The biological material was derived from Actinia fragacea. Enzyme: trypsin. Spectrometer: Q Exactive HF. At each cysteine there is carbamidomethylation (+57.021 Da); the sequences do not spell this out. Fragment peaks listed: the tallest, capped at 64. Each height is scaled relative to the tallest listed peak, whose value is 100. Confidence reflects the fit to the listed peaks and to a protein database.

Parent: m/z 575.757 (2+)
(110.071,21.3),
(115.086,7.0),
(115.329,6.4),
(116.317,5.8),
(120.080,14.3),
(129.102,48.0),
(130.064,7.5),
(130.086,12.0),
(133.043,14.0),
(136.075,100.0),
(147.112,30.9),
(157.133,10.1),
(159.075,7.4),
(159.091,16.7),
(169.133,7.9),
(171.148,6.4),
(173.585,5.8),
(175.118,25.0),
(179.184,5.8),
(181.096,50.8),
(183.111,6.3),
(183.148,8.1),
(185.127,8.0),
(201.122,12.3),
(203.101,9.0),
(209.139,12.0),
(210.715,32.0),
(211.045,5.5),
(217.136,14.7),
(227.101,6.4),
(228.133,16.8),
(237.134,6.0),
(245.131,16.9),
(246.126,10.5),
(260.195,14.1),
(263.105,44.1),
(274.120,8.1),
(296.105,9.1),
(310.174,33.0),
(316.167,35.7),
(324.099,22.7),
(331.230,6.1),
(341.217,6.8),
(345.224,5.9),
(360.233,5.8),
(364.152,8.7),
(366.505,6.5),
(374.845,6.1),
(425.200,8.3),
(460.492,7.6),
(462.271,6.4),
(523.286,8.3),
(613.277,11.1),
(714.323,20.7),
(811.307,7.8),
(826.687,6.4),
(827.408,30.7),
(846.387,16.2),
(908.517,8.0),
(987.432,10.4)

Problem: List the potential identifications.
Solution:
1. YCLTTSDYK (very strong)

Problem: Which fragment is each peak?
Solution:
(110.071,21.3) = n/a,
(115.086,7.0) = n/a,
(115.329,6.4) = n/a,
(116.317,5.8) = n/a,
(120.080,14.3) = n/a,
(129.102,48.0) = y1-H2O,
(130.064,7.5) = n/a,
(130.086,12.0) = y1-NH3,
(133.043,14.0) = C(cam) immonium,
(136.075,100.0) = Y immonium,
(147.112,30.9) = y1,
(157.133,10.1) = n/a,
(159.075,7.4) = n/a,
(159.091,16.7) = n/a,
(169.133,7.9) = n/a,
(171.148,6.4) = n/a,
(173.585,5.8) = n/a,
(175.118,25.0) = n/a,
(179.184,5.8) = n/a,
(181.096,50.8) = n/a,
(183.111,6.3) = n/a,
(183.148,8.1) = n/a,
(185.127,8.0) = n/a,
(201.122,12.3) = n/a,
(203.101,9.0) = n/a,
(209.139,12.0) = n/a,
(210.715,32.0) = n/a,
(211.045,5.5) = n/a,
(217.136,14.7) = n/a,
(227.101,6.4) = n/a,
(228.133,16.8) = n/a,
(237.134,6.0) = n/a,
(245.131,16.9) = n/a,
(246.126,10.5) = n/a,
(260.195,14.1) = n/a,
(263.105,44.1) = n/a,
(274.120,8.1) = n/a,
(296.105,9.1) = a2,
(310.174,33.0) = y2,
(316.167,35.7) = n/a,
(324.099,22.7) = b2,
(331.230,6.1) = n/a,
(341.217,6.8) = n/a,
(345.224,5.9) = n/a,
(360.233,5.8) = n/a,
(364.152,8.7) = n/a,
(366.505,6.5) = n/a,
(374.845,6.1) = n/a,
(425.200,8.3) = y3,
(460.492,7.6) = n/a,
(462.271,6.4) = n/a,
(523.286,8.3) = n/a,
(613.277,11.1) = y5,
(714.323,20.7) = y6,
(811.307,7.8) = n/a,
(826.687,6.4) = n/a,
(827.408,30.7) = y7,
(846.387,16.2) = n/a,
(908.517,8.0) = n/a,
(987.432,10.4) = y8

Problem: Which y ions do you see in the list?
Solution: y1, y2, y3, y5, y6, y7 and y8.